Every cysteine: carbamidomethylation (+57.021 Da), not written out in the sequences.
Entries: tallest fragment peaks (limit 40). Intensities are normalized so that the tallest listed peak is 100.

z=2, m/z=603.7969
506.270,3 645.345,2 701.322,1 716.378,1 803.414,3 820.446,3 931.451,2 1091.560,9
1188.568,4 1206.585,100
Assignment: DAAESARPYAR (fairly high)
Precursor mass error: +0.3 ppm | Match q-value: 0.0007 | Protein: ATP synthase gamma chain (atpG, B8H5I1) | Precursor neutral mass: 1205.579 Da
Ions assigned:
506.270,3[y4] 645.345,2[y5-NH3] 701.322,1[b7] 716.378,1[y6-NH3] 803.414,3[y7-NH3] 820.446,3[y7] 931.451,2[?] 1091.560,9[y10]
1188.568,4[?] 1206.585,100[precursor]

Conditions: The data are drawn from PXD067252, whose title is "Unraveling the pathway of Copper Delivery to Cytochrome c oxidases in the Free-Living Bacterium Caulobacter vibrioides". The sample was sourced from Caulobacter vibrioides NA1000. Sample details: strain: NA1000; material: whole cells. Digestion enzyme: trypsin. Instrument of acquisition: timsTOF Pro.